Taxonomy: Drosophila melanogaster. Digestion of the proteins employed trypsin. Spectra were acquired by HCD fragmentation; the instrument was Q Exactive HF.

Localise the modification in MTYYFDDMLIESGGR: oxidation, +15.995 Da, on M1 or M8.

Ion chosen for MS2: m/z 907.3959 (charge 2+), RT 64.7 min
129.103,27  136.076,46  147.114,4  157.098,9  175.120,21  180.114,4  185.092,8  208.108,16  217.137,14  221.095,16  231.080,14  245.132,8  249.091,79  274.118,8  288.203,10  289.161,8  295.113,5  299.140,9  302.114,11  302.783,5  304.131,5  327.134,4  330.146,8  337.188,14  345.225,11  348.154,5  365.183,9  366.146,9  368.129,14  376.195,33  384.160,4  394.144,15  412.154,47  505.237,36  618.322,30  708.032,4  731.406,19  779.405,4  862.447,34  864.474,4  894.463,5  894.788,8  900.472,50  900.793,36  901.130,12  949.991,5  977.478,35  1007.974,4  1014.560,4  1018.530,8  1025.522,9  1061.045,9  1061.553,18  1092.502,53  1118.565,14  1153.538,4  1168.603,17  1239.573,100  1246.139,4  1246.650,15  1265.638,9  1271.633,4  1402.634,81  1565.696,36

M(ox)TYYFDDMLIESGGR, modified at M1. Checked against b2 at 249.091, y11 at 1239.573 and y12 at 1402.634: M1 fits, no fit for M8.

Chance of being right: 99%
Fragment annotation:
m/z 136.076: imm. Y
m/z 175.120: y1
m/z 185.092: b2-CH4SO
m/z 217.137: int. ML-CO
m/z 221.095: a2
m/z 231.080: b2-H2O
m/z 245.132: int. ML
m/z 249.091: b2
m/z 289.161: y3
m/z 299.140: int. YY-CO
m/z 327.134: int. YY
m/z 348.154: b3-CH4SO
m/z 376.195: y4
m/z 384.160: a3
m/z 394.144: b3-H2O
m/z 412.154: b3
m/z 505.237: y5
m/z 618.322: y6
m/z 731.406: y7
m/z 862.447: y8
m/z 977.478: y9
m/z 1092.502: y10
m/z 1239.573: y11
m/z 1402.634: y12
m/z 1565.696: y13